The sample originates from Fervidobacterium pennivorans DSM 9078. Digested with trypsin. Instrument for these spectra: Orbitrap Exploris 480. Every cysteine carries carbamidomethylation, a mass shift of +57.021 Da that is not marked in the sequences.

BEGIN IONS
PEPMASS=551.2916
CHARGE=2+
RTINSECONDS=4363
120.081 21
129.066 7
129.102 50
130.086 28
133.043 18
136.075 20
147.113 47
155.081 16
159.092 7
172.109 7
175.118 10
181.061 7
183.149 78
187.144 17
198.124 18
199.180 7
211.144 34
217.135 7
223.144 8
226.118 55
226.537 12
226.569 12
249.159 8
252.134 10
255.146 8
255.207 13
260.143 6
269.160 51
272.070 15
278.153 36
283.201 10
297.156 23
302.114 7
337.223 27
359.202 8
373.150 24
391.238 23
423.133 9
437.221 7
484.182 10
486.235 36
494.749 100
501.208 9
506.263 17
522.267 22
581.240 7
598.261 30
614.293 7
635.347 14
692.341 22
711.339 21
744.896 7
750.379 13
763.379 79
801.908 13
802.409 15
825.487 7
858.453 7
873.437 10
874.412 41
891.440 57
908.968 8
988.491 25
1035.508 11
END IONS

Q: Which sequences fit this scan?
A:
- LPQAWDIMK | 99%

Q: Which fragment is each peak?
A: 494.749 = y8^2 | 763.379 = y6 | 183.149 = a2 | 891.440 = y7 | 226.118 = int. PQ | 129.102 = y1-18 | 147.113 = y1 | 874.412 = y7-17 | 278.153 = y2 | 486.235 = y8-17^2 | 211.144 = b2 | 598.261 = int. PQAWD | 130.086 = y1-17 | 988.491 = y8 | 373.150 = int. AWD | 297.156 = int. PQA | 391.238 = y3 | 692.341 = y5 | 711.339 = b6 | 198.124 = int. PQ-28 | 506.263 = y4 | 501.208 = int. QAWD | 302.114 = int. WD | 159.092 = imm W | 437.221 = y7-18^2 | 260.143 = y2-18

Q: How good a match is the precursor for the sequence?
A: Referenced to the computed m/z of 551.2917, the error is -0.2 ppm.

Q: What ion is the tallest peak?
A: Peak m/z 494.749 -> y8^2: the last 8 residues (PQAWDIMK), charge 2+.

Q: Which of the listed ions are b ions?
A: b2 and b6.

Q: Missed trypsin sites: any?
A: No site was missed.